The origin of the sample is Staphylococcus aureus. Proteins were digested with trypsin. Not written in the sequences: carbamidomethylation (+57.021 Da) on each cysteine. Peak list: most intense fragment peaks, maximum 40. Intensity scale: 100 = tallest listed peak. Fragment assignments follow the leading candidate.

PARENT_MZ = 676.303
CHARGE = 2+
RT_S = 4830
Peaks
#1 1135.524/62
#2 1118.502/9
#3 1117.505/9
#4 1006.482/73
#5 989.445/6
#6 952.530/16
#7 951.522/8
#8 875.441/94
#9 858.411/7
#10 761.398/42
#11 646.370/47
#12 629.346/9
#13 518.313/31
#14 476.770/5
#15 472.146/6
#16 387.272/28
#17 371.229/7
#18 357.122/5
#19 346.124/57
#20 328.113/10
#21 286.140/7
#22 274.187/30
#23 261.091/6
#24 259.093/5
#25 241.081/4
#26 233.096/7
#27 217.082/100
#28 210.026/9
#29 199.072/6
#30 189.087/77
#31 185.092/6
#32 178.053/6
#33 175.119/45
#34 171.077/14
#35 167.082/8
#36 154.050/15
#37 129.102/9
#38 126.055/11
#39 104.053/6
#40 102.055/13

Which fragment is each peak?
175.119 y1, 274.187 y2, 387.272 y3, 518.313 y4, 646.370 y5, 761.398 y6, 875.441 y7, 1006.482 y8, 1135.524 y9, 217.082 b2, 346.124 b3, 629.346 y5-NH3, 858.411 y7-NH3, 1117.505 y9-H2O, 1118.502 y9-NH3, 199.072 b2-H2O, 328.113 b3-H2O, 189.087 a2, 233.096 internal-EM-CO, 241.081 internal-EE-H2O, 259.093 internal-EE, 261.091 internal-EM, 102.055 E immonium, 104.053 M immonium

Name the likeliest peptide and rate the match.
  SEEMNDQMLVR (prob. 99%)

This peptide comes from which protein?
Lysine--tRNA ligase (lysS, Q53638), residues 2 to 12 (not unique: other genes encoding it, 2).